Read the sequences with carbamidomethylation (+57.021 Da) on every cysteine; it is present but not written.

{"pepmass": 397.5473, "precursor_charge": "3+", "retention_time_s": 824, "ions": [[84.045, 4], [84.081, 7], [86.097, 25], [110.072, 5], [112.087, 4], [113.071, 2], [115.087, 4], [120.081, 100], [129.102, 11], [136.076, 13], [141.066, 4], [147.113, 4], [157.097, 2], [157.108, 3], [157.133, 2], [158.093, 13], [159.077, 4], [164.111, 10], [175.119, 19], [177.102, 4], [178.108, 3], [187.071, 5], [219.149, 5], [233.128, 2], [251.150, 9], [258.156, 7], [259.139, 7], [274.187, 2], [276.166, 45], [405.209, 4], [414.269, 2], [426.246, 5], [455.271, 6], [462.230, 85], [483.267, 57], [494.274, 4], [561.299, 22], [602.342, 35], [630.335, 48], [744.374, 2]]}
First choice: RTPAGFVGETR (prob. 0.99)
Formula: C51H83N17O16
Monoisotopic mass: 1189.6204 Da
Mass error: -0.3 ppm
Matched intensity: 82%
Protein: Lipoprotein (MXAN_5739, Q1D0E7)
Precursor neutral mass: 1189.620 Da
Stretches of unproven order: R1-T2
Peak labels:
E-H2O immonium	84.045
R-NH3 immonium	112.087
F immonium	120.081
internal VG-CO	129.102
internal VG	157.097
y1-H2O	157.108
y1-NH3	158.093
internal GE-CO	159.077
y1	175.119
b3++	178.108
internal GE	187.071
b2	258.156
y2-NH3	259.139
y2	276.166
y3	405.209
b4	426.246
a5	455.271
y4	462.230
b5	483.267
y5	561.299
a6	602.342
b6	630.335

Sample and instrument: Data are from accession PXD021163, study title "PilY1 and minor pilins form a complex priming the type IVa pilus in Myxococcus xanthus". Species sampled: Myxococcus xanthus DK 1622. The study asks how PilY1 and four minor pilins contribute to type IVa pilus extension in Myxococcus xanthus. Label-free proteomics was used on whole-cell extracts of cells grown on CTT agar and on pull-downs of tagged PilY1.3 or PilW3 against tagged GFP controls, to find interaction partners within the pilus machine. Recorded for this sample: strain: DK1622 derivative. The digestion used trypsin. These spectra were measured on Q Exactive.